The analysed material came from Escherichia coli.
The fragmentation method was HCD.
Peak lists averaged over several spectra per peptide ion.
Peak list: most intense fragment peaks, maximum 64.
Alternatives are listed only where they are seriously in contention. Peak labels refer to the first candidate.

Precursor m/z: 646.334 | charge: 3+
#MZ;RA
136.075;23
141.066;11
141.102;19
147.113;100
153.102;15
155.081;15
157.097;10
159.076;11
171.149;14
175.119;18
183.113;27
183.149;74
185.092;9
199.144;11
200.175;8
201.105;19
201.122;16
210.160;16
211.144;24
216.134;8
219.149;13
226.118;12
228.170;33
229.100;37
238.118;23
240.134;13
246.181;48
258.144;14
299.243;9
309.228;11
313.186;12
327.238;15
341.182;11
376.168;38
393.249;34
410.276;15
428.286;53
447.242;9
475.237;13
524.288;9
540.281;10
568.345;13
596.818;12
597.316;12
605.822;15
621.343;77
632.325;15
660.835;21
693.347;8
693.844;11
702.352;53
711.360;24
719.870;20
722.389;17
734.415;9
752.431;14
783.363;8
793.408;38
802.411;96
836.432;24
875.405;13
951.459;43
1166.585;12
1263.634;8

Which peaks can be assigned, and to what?
147.11 y1; 200.18 a2; 210.16 b2-H2O; 211.14 b2-NH3; 228.17 b2; 246.18 y2; 299.24 a3; 309.23 b3-H2O; 313.19 int(PSK); 327.24 b3; 376.17 int(PMF); 393.25 y3; 410.28 b4-CH4SO; 475.24 int(PMFV); 524.29 y4; 540.28 y9^2+; 621.34 y5; 632.33 y11^2+; 660.84 y12^2+; 722.39 y6; 836.43 y7; 951.46 y8; 1166.59 y10; 1263.63 y11

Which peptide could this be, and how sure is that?
KVVM[+15.9949]T[+42.0106]GPSKDNTPMFVK, confident

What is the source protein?
Glyceraldehyde-3-phosphate dehydrogenase A (gapA, P0A9B2), residues 116 to 132.

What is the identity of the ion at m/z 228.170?
At m/z 228.170: b2, corresponding to the first 2 residues (KV), charge 1+.